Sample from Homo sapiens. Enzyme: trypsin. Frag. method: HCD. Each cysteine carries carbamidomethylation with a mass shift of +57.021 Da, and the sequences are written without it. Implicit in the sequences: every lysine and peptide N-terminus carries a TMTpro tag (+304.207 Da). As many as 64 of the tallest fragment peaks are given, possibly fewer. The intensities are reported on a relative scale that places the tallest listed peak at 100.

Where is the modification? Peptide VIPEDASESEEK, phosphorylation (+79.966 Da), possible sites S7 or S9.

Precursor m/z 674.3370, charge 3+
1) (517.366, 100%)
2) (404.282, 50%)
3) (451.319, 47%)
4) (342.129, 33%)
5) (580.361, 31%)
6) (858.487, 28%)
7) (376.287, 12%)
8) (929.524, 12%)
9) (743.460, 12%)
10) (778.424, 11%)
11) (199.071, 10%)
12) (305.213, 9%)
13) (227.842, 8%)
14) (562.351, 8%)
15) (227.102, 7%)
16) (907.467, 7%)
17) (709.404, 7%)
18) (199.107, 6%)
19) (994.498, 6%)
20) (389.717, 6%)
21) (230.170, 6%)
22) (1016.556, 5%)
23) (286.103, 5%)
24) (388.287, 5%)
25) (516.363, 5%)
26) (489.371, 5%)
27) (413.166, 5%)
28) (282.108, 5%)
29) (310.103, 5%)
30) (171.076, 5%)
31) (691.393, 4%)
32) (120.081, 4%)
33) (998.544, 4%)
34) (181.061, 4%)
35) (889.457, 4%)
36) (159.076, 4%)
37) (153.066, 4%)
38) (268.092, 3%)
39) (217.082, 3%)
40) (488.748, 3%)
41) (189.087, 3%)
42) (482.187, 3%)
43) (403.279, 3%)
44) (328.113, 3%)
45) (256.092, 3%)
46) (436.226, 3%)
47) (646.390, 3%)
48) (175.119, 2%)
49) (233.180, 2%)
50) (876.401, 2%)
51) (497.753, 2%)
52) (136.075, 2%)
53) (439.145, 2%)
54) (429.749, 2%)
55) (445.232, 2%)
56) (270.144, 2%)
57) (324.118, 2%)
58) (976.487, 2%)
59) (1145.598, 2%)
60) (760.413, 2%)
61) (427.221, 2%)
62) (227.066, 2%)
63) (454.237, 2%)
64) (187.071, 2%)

Modification site S9, peptide VIPEDASES(ph)EEK. S9 fits y4 at 876.401, b7 at 1016.556 and b8 at 1145.598; the alternative, S7, fails to.

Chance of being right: 0.99
Labelled peaks: {"451.319": "y1", "580.361": "y2", "709.404": "y3", "876.401": "y4", "404.282": "b1", "517.366": "b2", "743.460": "b4", "858.487": "b5", "929.524": "b6", "1016.556": "b7", "1145.598": "b8", "562.351": "y2-H2O", "691.393": "y3-H2O", "778.424": "y4-H3PO4", "389.717": "y4-H3PO4++", "907.467": "y5-H3PO4", "454.237": "y5-H3PO4++", "994.498": "y6-H3PO4", "497.753": "y6-H3PO4++", "998.544": "b7-H2O", "376.287": "a1", "489.371": "a2", "159.076": "internal AS", "187.071": "internal DA", "189.087": "internal SE-CO", "199.071": "internal SE-H2O", "199.107": "internal PE-CO", "217.082": "internal SE", "227.102": "internal PE", "324.118": "internal PED-H2O", "342.129": "internal PED", "413.166": "internal PEDA", "305.213": "tag ion"}